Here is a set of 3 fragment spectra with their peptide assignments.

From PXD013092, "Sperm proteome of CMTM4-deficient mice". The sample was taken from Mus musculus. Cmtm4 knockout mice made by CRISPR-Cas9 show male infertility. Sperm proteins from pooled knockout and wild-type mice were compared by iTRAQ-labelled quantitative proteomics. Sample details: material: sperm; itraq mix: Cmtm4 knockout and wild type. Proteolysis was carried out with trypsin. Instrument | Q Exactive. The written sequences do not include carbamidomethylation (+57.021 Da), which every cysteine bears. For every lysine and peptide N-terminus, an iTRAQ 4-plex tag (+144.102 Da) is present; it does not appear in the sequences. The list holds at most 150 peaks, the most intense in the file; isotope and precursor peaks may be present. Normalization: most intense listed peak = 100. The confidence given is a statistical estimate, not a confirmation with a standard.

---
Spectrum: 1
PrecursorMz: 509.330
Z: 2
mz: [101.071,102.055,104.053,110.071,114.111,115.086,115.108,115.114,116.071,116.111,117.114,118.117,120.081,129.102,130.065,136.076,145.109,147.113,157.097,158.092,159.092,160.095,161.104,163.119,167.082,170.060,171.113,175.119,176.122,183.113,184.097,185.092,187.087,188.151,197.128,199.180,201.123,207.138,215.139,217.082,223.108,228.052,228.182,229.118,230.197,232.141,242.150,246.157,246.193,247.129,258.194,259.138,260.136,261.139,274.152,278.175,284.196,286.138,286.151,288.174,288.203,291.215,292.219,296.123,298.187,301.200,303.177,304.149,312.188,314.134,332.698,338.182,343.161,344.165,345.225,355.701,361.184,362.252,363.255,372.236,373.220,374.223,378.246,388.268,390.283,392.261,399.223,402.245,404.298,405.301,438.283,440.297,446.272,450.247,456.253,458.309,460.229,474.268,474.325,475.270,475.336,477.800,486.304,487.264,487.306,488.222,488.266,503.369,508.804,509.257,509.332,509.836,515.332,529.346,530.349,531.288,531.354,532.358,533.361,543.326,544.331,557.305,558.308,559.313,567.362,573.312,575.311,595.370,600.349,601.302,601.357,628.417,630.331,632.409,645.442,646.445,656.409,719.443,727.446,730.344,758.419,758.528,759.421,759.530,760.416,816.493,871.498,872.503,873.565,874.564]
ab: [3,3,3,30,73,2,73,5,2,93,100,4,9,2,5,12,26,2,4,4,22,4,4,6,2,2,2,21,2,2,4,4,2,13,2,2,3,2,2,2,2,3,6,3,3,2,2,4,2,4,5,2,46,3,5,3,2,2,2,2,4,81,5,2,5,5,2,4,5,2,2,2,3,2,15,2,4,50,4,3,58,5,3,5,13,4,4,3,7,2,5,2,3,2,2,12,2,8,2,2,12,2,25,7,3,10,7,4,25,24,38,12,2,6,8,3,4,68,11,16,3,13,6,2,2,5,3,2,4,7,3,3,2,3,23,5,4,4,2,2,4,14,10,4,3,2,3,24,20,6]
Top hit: DLIGIAK - 98%
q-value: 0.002
Assignments: 291.215 -> y_1, 362.252 -> y_2, 475.336 -> y_3, 532.358 -> y_4, 645.442 -> y_5, 758.528 -> y_6, 260.136 -> b_1, 373.220 -> b_2, 486.304 -> b_3, 543.326 -> b_4, 656.409 -> b_5, 727.446 -> b_6, 515.332 -> y_4-NH3, 628.417 -> y_5-NH3, 232.141 -> a_1, 345.225 -> a_2, 458.309 -> a_3, 509.332 -> parent^2+, 171.113 -> internal-IG, 242.150 -> internal-GIA, 284.196 -> internal-LIG, 145.109 -> whole tag, 114.111 -> tag reporter, 115.108 -> tag reporter, 115.114 -> tag reporter, 116.111 -> tag reporter, 117.114 -> tag reporter, 118.117 -> tag reporter iso1, 261.139 -> b_1 iso1, 292.219 -> y_1 iso1, 363.255 -> y_2 iso1, 374.223 -> b_2 iso1, 487.306 -> b_3 iso1, 509.836 -> parent^2+ iso1, 533.361 -> y_4 iso1, 544.331 -> b_4 iso1, 646.445 -> y_5 iso1, 759.530 -> y_6 iso1

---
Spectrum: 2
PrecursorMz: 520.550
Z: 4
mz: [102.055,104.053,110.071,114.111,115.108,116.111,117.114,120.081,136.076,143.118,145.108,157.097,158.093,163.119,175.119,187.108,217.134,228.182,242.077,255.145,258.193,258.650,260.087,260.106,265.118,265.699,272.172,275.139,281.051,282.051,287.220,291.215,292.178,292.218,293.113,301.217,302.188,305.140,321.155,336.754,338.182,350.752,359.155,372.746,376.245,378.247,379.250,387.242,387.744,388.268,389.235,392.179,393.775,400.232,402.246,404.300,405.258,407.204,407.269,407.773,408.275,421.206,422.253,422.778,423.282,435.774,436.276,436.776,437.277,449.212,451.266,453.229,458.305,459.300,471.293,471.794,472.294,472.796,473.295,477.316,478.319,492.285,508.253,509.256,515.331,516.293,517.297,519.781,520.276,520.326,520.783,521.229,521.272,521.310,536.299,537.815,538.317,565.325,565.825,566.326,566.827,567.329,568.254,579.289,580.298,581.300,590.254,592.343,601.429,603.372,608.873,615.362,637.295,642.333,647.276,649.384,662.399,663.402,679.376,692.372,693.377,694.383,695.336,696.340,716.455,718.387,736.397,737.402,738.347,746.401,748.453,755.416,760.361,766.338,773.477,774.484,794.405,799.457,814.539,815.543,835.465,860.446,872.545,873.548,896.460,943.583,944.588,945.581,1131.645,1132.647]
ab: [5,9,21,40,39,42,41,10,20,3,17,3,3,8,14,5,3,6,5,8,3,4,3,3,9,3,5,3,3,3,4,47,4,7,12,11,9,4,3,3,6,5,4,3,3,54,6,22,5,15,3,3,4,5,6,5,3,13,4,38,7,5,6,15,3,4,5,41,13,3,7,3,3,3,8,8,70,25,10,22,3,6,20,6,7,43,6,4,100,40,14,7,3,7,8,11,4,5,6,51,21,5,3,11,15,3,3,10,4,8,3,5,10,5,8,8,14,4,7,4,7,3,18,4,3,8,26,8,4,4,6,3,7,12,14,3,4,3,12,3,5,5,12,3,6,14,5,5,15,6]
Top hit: KADIGVAMGIVGSDVSK - 99%
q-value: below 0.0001
Assignments: 291.215 -> y_1, 378.247 -> y_2, 477.316 -> y_3, 592.343 -> y_4, 679.376 -> y_5, 736.397 -> y_6, 835.465 -> y_7, 603.372 -> b_3, 302.188 -> b_3^2+, 716.455 -> b_4, 773.477 -> b_5, 387.242 -> b_5^2+, 872.545 -> b_6, 436.776 -> b_6^2+, 943.583 -> b_7, 472.294 -> b_7^2+, 537.815 -> b_8^2+, 1131.645 -> b_9, 566.326 -> b_9^2+, 718.387 -> y_6-H2O, 516.293 -> parent-NH3^4+, 157.097 -> internal-GV, 187.108 -> internal-VS, 242.077 -> internal-GSD-H2O, 260.087 -> internal-GSD, 260.106 -> internal-AMG, 359.155 -> internal-VGSD, 104.053 -> Imm-M, 145.108 -> whole tag, 114.111 -> tag reporter, 115.108 -> tag reporter, 116.111 -> tag reporter, 117.114 -> tag reporter, 292.218 -> y_1 iso1, 379.250 -> y_2 iso1, 387.744 -> b_5^2+ iso1, 437.277 -> b_6^2+ iso1, 472.796 -> b_7^2+ iso1, 473.295 -> b_7^2+ iso2, 478.319 -> y_3 iso1, 538.317 -> b_8^2+ iso1, 566.827 -> b_9^2+ iso1, 567.329 -> b_9^2+ iso2, 737.402 -> y_6 iso1, 774.484 -> b_5 iso1, 873.548 -> b_6 iso1, 944.588 -> b_7 iso1, 1132.647 -> b_9 iso1

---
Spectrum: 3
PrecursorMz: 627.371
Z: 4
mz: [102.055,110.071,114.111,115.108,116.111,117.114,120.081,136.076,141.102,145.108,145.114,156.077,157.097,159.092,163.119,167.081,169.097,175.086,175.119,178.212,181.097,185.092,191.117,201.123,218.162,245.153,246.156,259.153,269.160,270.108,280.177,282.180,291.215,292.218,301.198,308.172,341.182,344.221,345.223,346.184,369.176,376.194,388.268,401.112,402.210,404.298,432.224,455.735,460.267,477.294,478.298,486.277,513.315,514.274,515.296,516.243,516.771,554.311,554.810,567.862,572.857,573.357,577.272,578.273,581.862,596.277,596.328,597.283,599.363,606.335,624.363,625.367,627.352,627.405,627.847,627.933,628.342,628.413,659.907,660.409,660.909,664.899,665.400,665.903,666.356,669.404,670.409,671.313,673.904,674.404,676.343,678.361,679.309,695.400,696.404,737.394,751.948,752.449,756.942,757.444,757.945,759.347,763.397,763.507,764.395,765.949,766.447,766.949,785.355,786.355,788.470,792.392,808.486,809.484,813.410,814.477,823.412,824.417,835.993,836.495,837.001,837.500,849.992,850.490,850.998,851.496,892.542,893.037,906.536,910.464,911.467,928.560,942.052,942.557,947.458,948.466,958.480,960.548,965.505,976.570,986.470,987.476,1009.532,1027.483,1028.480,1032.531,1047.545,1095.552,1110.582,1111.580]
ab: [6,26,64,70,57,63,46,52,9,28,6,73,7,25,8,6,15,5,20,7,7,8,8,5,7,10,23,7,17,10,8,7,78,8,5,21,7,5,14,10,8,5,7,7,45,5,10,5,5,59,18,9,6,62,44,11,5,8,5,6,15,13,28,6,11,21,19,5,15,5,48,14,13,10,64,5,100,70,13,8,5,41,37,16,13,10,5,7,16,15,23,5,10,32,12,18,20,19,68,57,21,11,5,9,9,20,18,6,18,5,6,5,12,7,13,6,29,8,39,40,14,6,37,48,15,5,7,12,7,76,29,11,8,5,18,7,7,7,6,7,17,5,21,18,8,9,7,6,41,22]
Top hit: RRPILPPTSPSPSPALAFWK - 90%
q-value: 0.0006
Assignments: 291.215 -> y_1, 477.294 -> y_2, 624.363 -> y_3, 695.400 -> y_4, 808.486 -> y_5, 976.570 -> y_7, 581.862 -> b_9^2+, 673.904 -> b_11^2+, 765.949 -> b_13^2+, 814.477 -> b_14^2+, 849.992 -> b_15^2+, 906.536 -> b_16^2+, 942.052 -> b_17^2+, 460.267 -> y_2-NH3, 763.507 -> b_5-NH3, 572.857 -> b_9-H2O^2+, 664.899 -> b_11-H2O^2+, 756.942 -> b_13-H2O^2+, 282.180 -> internal-PAL, 369.176 -> internal-SPSP, 120.081 -> Imm-F, 159.092 -> Imm-W, 145.108 -> whole tag, 114.111 -> tag reporter, 115.108 -> tag reporter, 116.111 -> tag reporter, 117.114 -> tag reporter, 292.218 -> y_1 iso1, 478.298 -> y_2 iso1, 573.357 -> b_9-H2O^2+ iso1, 625.367 -> y_3 iso1, 665.400 -> b_11-H2O^2+ iso1, 665.903 -> b_11-H2O^2+ iso2, 674.404 -> b_11^2+ iso1, 696.404 -> y_4 iso1, 757.444 -> b_13-H2O^2+ iso1, 757.945 -> b_13-H2O^2+ iso2, 766.447 -> b_13^2+ iso1, 766.949 -> b_13^2+ iso2, 809.484 -> y_5 iso1, 850.490 -> b_15^2+ iso1, 850.998 -> b_15^2+ iso2, 851.496 -> b_15^2+ iso3, 942.557 -> b_17^2+ iso1